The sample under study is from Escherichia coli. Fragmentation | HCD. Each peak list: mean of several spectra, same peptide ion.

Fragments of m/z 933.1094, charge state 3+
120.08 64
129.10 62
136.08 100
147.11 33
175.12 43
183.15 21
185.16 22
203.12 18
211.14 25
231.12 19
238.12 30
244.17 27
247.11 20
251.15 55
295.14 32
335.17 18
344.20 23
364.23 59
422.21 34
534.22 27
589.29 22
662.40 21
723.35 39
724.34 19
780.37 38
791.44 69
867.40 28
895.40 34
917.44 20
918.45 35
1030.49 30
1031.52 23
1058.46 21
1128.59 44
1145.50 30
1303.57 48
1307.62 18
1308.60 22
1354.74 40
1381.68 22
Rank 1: LHLIANEPGTYDGISASYS(+27.99)GPGFSGMK (likely); LHLIANEPGTYDGISAS(+27.99)YSGPGFSGMK (unlikely)
The fragments leave the site open.
Protein's organism: Escherichia coli
Peak assignments (best match):
147.11: y1
335.17: y3
422.21: y4
723.35: y7
780.37: y8
895.40: y9
1058.46: y10
1145.50: y11
1303.57: y13
251.15: b2
364.23: b3
662.40: b6
791.44: b7
1381.68: b13
129.10: y1-H2O
1307.62: b12-NH3
534.22: int PGTYD
120.08: immonium F
136.08: immonium Y
724.34: y7 iso1
1308.60: b12-NH3 iso1